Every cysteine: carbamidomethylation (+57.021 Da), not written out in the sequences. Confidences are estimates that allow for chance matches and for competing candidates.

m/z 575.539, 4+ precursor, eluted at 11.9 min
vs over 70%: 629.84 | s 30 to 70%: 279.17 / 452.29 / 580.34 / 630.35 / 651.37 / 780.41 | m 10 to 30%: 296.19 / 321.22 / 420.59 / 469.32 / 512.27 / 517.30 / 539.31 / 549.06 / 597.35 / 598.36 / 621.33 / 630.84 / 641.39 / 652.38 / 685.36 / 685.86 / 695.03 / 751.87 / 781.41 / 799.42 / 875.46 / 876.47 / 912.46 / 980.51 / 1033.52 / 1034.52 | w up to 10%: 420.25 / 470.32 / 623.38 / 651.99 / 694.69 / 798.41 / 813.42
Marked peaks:
ion	m/z
y2	279.17
b3-H2O	296.19
b4-H2O	452.29
y9^2	517.30
b5-H2O	580.34
y11^2	629.84
a6	641.39
b6-H2O	651.37
y12^2 or y18-H2O^3	694.69
b7-H2O	780.41
b7	798.41
y7	875.46
b8	912.46
y9	1033.52
What it could be:
- EALRQAENEPQSAPKENKPY | 0.90
Elemental formula: C98H155N29O35
Theoretical neutral mass: 2298.1240 Da
Explained intensity: 52%
Cleavages seen: 6 of 19
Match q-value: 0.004
Protein match: Secretogranin-2 (SCG2, P13521)
Location: 116-135
Observed mass: 2298.127 Da

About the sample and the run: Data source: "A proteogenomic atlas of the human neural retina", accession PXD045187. The sample was prepared from Homo sapiens. The sample: material: neural retina; clinical group: healthy (no visual impairment). Proteolytic enzyme: chymotrypsin. Acquisition instrument: timsTOF Pro 2. Fragment masses are of low resolution, good to about 0.5 m/z.